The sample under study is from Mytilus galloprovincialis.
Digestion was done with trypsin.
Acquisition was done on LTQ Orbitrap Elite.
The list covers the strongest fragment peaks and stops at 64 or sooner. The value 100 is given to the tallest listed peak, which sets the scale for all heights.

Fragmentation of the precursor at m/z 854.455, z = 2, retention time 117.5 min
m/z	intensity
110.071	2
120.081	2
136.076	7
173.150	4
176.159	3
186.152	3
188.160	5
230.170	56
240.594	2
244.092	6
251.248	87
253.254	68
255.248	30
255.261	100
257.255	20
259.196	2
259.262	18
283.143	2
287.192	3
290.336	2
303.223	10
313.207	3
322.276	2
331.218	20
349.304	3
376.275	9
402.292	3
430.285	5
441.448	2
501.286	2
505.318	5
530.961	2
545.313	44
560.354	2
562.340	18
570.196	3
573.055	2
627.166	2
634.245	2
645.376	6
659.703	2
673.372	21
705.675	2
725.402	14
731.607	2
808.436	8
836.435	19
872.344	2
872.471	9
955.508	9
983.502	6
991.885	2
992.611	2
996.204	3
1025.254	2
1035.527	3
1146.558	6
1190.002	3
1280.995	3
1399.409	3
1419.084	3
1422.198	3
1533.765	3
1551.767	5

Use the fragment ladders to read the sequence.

The precursor, m/z 854.455 with charge state 2+, has neutral mass 1706.895 Da.

Starting from water plus a proton (19.018), the y series reads from the C-terminus:
y1 376.275: +357.257 = K(+229.16)
y2 505.318: +129.043 = E
y3 562.340: +57.022 = G
y4 725.402: +163.062 = Y
y5 872.471: +147.069 = F
y6 1035.527: +163.056 = Y
From: last y ion; to: whole peptide (MH+); difference: 672.38 = a gap (residues unknown)

Reading the b ions from the N-terminus, with a proton (1.007) as the start:
b1 331.218: +330.211 = T with the terminal +229.16
b2 430.285: +99.067 = V
b3 545.313: +115.028 = D
b4 673.372: +128.059 = Q
b5 836.435: +163.063 = Y
b6 983.502: +147.067 = F
b7 1146.558: +163.056 = Y
Subtract the last b ion from the whole peptide (MH+, less water): 543.33 = a gap consistent with K(+229.16) + W

The peptide comes out as (tmt)-TVDQYFYGEK(tmt), calculated mass 1706.892 Da.

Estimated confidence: 99%
Annotation: 376.275 -> y1, 505.318 -> y2, 562.340 -> y3, 725.402 -> y4, 872.471 -> y5, 1035.527 -> y6, 331.218 -> b1, 430.285 -> b2, 545.313 -> b3, 673.372 -> b4, 836.435 -> b5, 983.502 -> b6, 1146.558 -> b7, 303.223 -> a1, 402.292 -> a2, 645.376 -> a4, 808.436 -> a5, 955.508 -> a6, 120.081 -> immonium F, 136.076 -> immonium Y, 230.170 -> intact tag